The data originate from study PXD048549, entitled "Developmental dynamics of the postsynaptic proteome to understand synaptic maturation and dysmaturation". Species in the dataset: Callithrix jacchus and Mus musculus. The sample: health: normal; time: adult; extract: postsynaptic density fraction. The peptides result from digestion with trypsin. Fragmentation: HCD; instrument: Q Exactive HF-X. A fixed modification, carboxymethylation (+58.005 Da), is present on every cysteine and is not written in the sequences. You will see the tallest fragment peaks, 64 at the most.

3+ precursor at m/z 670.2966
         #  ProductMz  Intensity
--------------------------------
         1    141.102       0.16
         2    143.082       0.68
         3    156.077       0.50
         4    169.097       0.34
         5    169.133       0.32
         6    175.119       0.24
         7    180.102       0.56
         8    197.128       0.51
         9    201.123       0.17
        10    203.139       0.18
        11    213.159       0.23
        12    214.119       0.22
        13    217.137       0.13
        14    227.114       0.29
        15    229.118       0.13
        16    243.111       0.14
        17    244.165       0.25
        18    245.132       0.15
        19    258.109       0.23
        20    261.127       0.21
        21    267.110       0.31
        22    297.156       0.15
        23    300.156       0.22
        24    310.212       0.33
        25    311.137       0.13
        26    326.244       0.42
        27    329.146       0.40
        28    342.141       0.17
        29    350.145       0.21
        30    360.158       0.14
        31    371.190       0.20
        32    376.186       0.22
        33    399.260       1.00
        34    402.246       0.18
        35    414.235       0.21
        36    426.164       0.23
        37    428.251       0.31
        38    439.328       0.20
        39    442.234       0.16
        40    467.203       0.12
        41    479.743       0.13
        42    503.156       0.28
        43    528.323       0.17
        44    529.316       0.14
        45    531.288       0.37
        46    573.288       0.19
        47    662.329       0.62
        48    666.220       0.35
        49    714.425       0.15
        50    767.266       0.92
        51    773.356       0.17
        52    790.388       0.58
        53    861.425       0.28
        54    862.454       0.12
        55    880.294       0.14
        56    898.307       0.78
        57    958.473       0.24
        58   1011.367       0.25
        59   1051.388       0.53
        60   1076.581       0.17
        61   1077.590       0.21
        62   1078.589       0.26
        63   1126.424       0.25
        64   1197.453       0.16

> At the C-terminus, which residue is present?
Arginine, symbol R.

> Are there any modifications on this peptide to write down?
No modification to report.

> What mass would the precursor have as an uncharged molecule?
Multiplying (m/z − 1.00728) by 3 gives a neutral mass of 2007.868 Da.

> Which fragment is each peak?
175.119: y1 | 402.246: y3 | 531.288: y4 | 662.329: y5 | 790.388: y6 | 861.425: y7 | 958.473: y8 | 479.743: y8^2+ | 573.288: b5 | 1051.388: b9 | 773.356: y6-17

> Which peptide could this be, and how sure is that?
TDDKICDSDPAQMENIR, probability 0.90

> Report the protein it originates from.
Adhesion G protein-coupled receptor L3 (Adgrl3, Q80TS3, Mus musculus), residues 129 to 145; number of other genes with the same peptide: 2.

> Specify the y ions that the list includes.
y1, y3, y4, y5, y6, y7 and y8.

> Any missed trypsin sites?
After K4; 1 in total.